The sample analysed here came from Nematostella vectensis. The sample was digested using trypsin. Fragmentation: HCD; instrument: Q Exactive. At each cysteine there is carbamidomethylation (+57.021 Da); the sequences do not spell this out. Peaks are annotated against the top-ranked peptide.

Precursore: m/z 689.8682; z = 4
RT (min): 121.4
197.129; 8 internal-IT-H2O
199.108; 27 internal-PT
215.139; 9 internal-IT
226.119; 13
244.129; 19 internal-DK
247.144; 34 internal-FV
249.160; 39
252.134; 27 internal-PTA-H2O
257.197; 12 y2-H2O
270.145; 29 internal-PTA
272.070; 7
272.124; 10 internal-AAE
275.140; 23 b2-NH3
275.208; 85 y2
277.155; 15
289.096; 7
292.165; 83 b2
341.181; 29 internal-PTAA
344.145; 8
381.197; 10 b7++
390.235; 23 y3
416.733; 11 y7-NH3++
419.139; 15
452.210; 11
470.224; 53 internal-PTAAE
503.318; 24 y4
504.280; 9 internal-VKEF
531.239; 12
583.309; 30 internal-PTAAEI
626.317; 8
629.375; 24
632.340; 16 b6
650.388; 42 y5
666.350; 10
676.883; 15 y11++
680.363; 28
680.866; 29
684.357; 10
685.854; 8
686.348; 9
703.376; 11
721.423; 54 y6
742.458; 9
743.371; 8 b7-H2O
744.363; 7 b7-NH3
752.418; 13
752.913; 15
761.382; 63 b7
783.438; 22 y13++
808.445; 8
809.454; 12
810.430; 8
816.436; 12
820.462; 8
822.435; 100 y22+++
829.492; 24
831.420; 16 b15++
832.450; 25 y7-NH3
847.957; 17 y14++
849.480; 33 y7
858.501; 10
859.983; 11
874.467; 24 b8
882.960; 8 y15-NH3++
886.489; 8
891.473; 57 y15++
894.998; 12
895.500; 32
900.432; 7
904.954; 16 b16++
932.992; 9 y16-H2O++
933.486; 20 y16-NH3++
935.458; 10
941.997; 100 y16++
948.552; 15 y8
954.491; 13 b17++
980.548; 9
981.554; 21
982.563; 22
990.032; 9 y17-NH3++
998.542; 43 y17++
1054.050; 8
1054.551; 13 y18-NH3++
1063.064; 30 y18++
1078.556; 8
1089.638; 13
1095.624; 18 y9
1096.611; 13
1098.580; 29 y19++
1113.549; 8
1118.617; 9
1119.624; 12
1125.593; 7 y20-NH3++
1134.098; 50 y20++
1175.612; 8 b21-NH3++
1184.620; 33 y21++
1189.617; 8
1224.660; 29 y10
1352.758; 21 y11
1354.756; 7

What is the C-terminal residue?
Lysine, symbol K.

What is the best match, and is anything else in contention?
YKPTAAEITSENVKEFVQAFLDKK
Estimated probability: 99%
Competing matches: none

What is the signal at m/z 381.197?
Ion b7++ is the peak at m/z 381.197: the first 7 residues (YKPTAAE), charge 2+.

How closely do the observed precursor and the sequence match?
The m/z should be 689.8681 in theory, so the error is +0.2 ppm.